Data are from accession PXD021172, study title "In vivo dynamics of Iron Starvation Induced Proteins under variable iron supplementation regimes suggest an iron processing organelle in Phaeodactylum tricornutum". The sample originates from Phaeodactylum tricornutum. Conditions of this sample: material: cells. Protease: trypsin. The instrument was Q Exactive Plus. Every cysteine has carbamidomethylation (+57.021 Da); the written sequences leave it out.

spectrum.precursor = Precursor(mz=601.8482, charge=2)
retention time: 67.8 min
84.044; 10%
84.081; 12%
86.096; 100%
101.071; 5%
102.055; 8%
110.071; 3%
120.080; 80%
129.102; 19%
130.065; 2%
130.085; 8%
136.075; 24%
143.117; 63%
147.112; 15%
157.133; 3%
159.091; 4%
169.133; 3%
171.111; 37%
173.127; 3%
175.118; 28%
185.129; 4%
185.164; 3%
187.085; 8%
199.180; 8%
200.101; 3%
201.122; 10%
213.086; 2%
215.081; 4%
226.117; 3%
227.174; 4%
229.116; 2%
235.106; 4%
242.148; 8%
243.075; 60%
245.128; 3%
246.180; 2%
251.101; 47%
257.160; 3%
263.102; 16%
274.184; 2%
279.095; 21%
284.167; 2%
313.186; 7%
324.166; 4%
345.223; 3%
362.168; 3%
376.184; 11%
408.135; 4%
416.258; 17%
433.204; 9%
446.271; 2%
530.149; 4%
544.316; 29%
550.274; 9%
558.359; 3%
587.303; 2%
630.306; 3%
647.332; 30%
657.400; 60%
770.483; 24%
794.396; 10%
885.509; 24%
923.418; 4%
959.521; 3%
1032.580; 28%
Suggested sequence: AVFDILQAAVR
Posterior probability: 0.99
Precursor error: -0.1 ppm | Matched intensity: 64% | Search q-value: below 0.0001 | Protein: Exoribonuclease phosphorolytic domain-containing protein (PTTT1_LOCUS35532, A0A8J9SRK4) | Protein positions: 243-253 | Precursor neutral mass: 1201.682 Da
Fragment assignments: 86.096 -> immonium L/I, 120.080 -> immonium F, 143.117 -> a2, 657.400 -> y6, 171.111 -> b2, 544.316 -> y5, 1032.580 -> y9, 175.118 -> y1, 885.509 -> y8, 770.483 -> y7, 416.258 -> y4, 263.102 -> internal FD, 376.184 -> internal FDI, 201.122 -> internal DI-28, 84.044 -> immonium Q-17, 433.204 -> b4, 242.148 -> internal LQ, 199.180 -> internal IL-28, 313.186 -> internal LQA, 101.071 -> immonium Q, 235.106 -> internal FD-28, 227.174 -> internal IL, 200.101 -> internal QA, 345.223 -> y3, 362.168 -> internal VFD, 257.160 -> y2-17, 274.184 -> y2, 229.116 -> internal DI